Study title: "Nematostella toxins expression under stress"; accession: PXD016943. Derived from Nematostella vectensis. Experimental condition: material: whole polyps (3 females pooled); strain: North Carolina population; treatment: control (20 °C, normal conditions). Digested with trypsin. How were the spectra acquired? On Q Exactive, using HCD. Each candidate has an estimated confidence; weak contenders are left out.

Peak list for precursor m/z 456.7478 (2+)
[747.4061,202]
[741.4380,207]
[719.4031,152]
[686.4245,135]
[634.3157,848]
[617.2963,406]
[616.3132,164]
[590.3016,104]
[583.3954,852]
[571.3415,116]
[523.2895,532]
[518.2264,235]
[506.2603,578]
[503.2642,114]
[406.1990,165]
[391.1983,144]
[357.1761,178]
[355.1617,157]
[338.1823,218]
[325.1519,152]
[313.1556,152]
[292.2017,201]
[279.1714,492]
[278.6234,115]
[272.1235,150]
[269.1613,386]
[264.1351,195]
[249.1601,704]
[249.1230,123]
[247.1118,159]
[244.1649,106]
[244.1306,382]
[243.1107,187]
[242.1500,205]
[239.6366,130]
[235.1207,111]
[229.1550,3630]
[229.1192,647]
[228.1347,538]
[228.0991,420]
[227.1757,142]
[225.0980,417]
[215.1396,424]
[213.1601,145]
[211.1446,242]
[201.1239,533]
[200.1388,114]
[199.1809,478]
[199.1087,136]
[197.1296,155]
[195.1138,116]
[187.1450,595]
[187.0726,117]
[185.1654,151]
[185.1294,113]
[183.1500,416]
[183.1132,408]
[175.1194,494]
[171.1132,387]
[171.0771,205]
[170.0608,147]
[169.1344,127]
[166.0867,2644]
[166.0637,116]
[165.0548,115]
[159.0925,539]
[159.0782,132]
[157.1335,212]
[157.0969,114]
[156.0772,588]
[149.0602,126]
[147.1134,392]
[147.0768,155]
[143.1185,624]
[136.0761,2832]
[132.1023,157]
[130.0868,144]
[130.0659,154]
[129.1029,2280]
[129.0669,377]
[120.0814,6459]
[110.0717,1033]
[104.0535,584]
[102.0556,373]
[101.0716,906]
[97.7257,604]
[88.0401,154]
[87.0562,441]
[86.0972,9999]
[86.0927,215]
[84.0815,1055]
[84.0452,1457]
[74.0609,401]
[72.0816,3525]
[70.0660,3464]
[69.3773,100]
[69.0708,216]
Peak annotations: none
Candidates: none found